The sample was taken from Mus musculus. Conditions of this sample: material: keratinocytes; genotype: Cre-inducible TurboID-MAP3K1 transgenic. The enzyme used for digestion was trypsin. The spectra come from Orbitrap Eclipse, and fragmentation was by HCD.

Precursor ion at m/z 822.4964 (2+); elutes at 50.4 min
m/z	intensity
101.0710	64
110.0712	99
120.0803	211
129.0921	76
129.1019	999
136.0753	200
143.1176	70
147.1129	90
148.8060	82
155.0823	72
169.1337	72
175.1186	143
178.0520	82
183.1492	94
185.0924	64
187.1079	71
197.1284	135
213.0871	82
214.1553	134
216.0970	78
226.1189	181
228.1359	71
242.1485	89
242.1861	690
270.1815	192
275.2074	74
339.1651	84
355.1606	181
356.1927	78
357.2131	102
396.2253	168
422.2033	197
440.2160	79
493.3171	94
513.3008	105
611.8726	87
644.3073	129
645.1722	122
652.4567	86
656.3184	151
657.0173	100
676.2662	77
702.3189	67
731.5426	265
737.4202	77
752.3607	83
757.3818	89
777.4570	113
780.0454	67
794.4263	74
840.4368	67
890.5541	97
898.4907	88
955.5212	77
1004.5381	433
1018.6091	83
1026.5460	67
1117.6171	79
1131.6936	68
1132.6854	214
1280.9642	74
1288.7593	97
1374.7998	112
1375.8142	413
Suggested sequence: [+57.0215]-VISGVLQLGNIAFKK
Probability correct: 70%
Measured neutral mass: 1642.978 Da
Annotation: 101.0710 = immonium Q; 120.0803 = immonium F; 129.1019 = a1; 147.1129 = y1; 242.1861 = a2; 270.1815 = b2; 275.2074 = y2; 356.1927 = internal-GNIA; 357.2131 = b3; 396.2253 = b4-H2O; 493.3171 = y4; 513.3008 = b5; 737.4202 = b7-NH3; 777.4570 = y7; 890.5541 = y8; 1018.6091 = y9; 1131.6936 = y10; 1374.7998 = y13